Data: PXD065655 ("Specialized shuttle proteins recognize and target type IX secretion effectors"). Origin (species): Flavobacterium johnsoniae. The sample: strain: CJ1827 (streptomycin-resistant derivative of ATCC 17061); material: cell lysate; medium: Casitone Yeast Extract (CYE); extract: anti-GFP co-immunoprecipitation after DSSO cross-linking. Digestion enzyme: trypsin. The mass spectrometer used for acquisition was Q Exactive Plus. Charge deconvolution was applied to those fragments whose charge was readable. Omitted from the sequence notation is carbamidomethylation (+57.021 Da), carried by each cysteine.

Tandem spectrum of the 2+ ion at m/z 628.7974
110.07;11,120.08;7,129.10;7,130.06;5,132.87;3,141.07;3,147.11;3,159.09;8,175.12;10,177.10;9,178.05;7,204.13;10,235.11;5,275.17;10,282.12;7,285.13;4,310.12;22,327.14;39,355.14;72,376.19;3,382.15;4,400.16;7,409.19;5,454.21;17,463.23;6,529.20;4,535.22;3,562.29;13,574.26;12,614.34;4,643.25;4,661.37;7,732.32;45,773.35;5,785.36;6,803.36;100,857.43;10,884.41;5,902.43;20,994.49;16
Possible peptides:
#1 DFHENPELAGK (0.99)
Mods: none; Theoretical neutral mass: 1255.5833 Da; Precursor mass error: -2.4 ppm; Precursor neutral mass: 1255.580 Da
Peaks accounted for:
imm H	110.07
imm F	120.08
y1-18	129.10
y1	147.11
y2	204.13
a2	235.11
y3	275.17
b3-18	382.15
b3	400.16
b4	529.20
y6	614.34
b5	643.25
y8	857.43
y9	994.49